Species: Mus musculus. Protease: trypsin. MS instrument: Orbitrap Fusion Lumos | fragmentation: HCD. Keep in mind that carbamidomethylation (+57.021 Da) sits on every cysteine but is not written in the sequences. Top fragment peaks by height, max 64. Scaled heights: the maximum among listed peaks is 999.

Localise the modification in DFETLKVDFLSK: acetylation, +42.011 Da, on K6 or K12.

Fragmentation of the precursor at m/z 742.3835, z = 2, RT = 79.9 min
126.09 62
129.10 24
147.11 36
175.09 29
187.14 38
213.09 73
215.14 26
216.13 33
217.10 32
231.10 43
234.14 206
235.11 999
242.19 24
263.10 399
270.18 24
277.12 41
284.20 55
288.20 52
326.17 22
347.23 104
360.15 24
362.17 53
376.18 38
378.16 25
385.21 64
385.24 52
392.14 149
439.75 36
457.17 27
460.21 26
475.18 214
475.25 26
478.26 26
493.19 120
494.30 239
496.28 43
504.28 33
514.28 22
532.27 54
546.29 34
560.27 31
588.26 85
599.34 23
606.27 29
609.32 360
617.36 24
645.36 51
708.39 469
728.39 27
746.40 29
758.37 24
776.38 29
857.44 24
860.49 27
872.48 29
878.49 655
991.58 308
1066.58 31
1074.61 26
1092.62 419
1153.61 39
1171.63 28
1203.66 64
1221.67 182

The modification must be on K6, not on K12, to fit y4 at 494.30, y5 at 609.32 and y6 at 708.39. K6 is the modified position, so the peptide reads DFETLK[+42.0106]VDFLSK.

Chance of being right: 0.90
Peak labels:
immonium K(ac)-NH3	126.09
y1-H2O	129.10
y1	147.11
internal TL-CO	187.14
internal ET-H2O	213.09
internal TL	215.14
y2-H2O	216.13
internal ET	231.10
y2	234.14
a2	235.11
internal K[+42.0106]V-CO	242.19
b2	263.10
internal K[+42.0106]V	270.18
internal FE	277.12
internal LK[+42.0106]	284.20
y3	347.23
internal FET-H2O	360.15
internal VDF	362.17
internal DFL	376.18
internal FET	378.16
internal K[+42.0106]VD	385.21
internal TLK[+42.0106]	385.24
b3	392.14
y7 2+	439.75
b4-H2O	475.18
internal VDFL	475.25
b4	493.19
y4	494.30
internal ETLK[+42.0106]	514.28
internal K[+42.0106]VDF	532.27
b9-H2O 2+	560.27
b5-H2O	588.26
b5	606.27
y5	609.32
y6	708.39
b6-H2O	758.37
b6	776.38
b7-H2O	857.44
y7-H2O	860.49
y7	878.49
y8	991.58
y9-H2O	1074.61
y9	1092.62
y10-H2O	1203.66
y10	1221.67